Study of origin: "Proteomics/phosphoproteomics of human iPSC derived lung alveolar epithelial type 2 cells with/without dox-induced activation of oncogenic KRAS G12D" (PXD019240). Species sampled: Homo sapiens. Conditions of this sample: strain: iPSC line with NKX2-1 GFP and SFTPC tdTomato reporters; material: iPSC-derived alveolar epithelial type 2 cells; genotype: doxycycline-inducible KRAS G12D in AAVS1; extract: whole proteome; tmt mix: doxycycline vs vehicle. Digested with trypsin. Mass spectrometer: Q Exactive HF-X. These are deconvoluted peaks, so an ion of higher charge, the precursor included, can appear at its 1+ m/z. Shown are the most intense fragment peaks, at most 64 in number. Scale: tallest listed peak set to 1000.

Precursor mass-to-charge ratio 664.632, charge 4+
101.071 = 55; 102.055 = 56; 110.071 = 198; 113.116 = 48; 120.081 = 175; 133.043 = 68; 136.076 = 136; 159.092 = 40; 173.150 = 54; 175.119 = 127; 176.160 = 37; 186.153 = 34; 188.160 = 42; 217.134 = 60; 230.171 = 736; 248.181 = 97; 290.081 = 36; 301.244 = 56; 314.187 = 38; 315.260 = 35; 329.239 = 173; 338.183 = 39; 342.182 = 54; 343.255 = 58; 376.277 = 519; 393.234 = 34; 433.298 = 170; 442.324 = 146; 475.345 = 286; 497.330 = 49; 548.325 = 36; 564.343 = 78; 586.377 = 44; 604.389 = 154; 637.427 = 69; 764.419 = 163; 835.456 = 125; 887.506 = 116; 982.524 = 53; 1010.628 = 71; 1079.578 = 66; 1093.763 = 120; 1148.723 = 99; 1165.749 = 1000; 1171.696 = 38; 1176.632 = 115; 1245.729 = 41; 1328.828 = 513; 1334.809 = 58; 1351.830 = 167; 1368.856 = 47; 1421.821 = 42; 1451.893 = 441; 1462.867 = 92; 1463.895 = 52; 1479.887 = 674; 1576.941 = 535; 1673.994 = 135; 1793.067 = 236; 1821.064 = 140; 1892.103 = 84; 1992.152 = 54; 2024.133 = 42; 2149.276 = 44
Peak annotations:
1165.749: b6
230.171: tag ion
1479.887: b8
1576.941: b9
376.277: y1
1451.893: a8
475.345: y2
1793.067: a11
120.081: imm F
1351.830: b7
764.419: y4
604.389: y3
1821.064: b11
1673.994: b10
835.456: y5
1176.632: y8
1148.723: b6-NH3
1462.867: b8-NH3
1892.103: b12
133.043: imm C(cam)
1079.578: y7
1334.809: b7-NH3
343.255: b1
102.055: imm E
101.071: imm Q
342.182: internal PPF
982.524: y6
586.377: y3-H2O
159.092: imm W
290.081: internal C(+57.02)E
315.260: a1
Candidate: (+229.16)-IRPPK(+229.16)DWQPPFAC(+57.02)EVK(+229.16)
ID confidence: 99%
Runners-up: none
Mods: a TMT 6/10/11-plex tag on the N-terminus, a TMT 6/10/11-plex tag on K5, carbamidomethylation on C13 and a TMT 6/10/11-plex tag on K16
Chemical formula: C115[13C]12H198N27[15N]3O29S
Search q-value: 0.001
Source protein: Lysine-specific demethylase 5A (KDM5A, P29375)
Residues: 51-66
Organism: Homo sapiens
Residues whose order the peaks leave open: R2-D6